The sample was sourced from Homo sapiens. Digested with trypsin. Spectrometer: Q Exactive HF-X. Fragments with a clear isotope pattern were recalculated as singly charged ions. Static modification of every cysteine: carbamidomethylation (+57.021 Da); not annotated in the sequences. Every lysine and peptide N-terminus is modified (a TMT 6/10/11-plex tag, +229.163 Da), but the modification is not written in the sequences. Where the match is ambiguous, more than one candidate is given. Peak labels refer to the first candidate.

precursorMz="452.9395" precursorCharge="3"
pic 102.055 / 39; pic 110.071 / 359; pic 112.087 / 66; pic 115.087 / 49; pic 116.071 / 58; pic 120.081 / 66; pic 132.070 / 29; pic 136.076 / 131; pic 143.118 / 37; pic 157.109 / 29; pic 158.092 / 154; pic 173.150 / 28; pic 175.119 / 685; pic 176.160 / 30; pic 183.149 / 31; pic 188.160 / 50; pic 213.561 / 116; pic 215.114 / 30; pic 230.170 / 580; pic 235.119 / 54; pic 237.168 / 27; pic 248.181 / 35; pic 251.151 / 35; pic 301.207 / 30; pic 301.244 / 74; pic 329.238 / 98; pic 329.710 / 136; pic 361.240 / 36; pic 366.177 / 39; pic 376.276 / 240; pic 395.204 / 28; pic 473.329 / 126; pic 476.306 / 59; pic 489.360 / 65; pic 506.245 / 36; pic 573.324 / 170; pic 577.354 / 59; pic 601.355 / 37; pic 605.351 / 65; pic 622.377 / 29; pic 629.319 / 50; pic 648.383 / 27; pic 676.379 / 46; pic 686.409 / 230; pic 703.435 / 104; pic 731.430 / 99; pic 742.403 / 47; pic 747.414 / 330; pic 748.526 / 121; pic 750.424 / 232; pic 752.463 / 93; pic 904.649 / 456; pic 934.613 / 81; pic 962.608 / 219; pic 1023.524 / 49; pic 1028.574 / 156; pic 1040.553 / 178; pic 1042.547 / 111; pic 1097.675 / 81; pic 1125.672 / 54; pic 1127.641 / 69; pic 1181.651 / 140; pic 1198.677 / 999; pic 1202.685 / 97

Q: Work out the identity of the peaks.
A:
m/z 175.119: y1 +R
m/z 395.204: y3 +YG
m/z 752.463: y4 +K
m/z 1028.574: y6 +FE
m/z 329.238: b1 +V
m/z 476.306: b2 +F
m/z 605.351: b3 +E
m/z 962.608: b4 +K
m/z 1125.672: b5 +Y
m/z 157.109: y1-H2O
m/z 158.092: y1-NH3
m/z 215.114: y2-NH3
m/z 301.244: a1
m/z 577.354: a3
m/z 934.613: a4
m/z 1097.675: a5
m/z 102.055: immonium E
m/z 112.087: immonium R-NH3
m/z 120.081: immonium F
m/z 136.076: immonium Y
m/z 230.170: whole tag

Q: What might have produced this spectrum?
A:
* VFEKYGR, near certain

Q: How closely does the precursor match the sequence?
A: The calculated m/z comes out at 452.9395, for an error of 0.0 ppm.

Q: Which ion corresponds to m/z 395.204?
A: m/z 395.204 = y3; the last 3 residues (YGR), charge 1+.

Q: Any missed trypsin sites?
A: Total missed: 1 (after K4).